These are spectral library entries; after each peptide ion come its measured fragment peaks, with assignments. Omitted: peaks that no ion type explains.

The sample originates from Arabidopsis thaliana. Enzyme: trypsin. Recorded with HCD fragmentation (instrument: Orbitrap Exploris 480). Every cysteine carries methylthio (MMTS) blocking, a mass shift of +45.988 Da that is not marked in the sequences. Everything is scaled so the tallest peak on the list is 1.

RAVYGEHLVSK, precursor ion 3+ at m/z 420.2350
129.10   0.50 (y1-H2O)
130.09   0.29 (y1-NH3)
136.08   0.56 (immonium Y)
147.11   0.30 (y1)
216.13   0.11 (y2-H2O)
234.15   0.32 (y2)
251.15   0.10 (internal HL)
292.18   0.18 (y5++)
327.21   0.22 (b3)
333.21   0.15 (y3)
407.20   1.00 (b7++)
446.30   0.18 (y4)
463.75   0.31 (b8++)
547.30   0.30 (b5)
583.36   0.09 (y5)
648.35   0.14 (a6)
676.34   0.71 (b6)
813.40   0.28 (b7)
Confidence: very strong, 99%

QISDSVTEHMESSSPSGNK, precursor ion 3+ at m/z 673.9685
129.10   0.36 (y1-H2O)
147.11   0.22 (y1)
203.07   0.21 (internal SD)
214.16   1.00 (a2)
224.14   0.13 (b2-H2O)
225.12   0.24 (b2-NH3)
242.15   0.21 (b2)
290.10   0.13 (internal SDS)
312.16   0.20 (b3-NH3)
318.18   0.16 (y3)
368.16   0.16 (internal TEH)
485.24   0.12 (y5-NH3)
490.23   0.31 (b9-H2O++)
502.26   0.56 (y5)
555.75   0.13 (b10-H2O++)
580.76   0.42 (y11++)
589.30   0.15 (y6)
667.96   0.23 (precursor-H2O+++)
676.33   0.18 (y7)
695.80   0.41 (y13++)
763.35   0.24 (y8)
788.85   0.58 (y15++)
842.39   0.27 (b8-H2O)
846.37   0.17 (y16++)
889.88   0.58 (y17++)
892.40   0.59 (y9)
1023.44   0.47 (y10)
1160.50   0.27 (y11)
1289.56   0.14 (y12)
Confidence: very strong, 99%

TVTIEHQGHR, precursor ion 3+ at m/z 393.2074
173.13   1.00 (a2)
175.12   0.27 (y1)
187.14   0.42 (internal TI-CO)
201.12   0.11 (b2)
215.14   0.08 (internal TI)
267.11   0.05 (internal EH)
312.18   0.04 (y2)
317.66   0.18 (y5++)
369.20   0.13 (y3)
373.18   0.11 (y6-H2O++)
382.18   0.11 (y6++)
438.73   0.08 (y7++)
480.24   0.03 (y8-H2O++)
480.74   0.03 (y8-NH3++)
481.24   0.04 (internal TIEH)
489.25   0.22 (y8++)
497.26   0.21 (y4)
634.32   0.17 (y5)
745.35   0.04 (y6-H2O)
746.34   0.03 (y6-NH3)
763.36   0.29 (y6)
876.45   0.03 (y7)
Confidence: very strong, 99%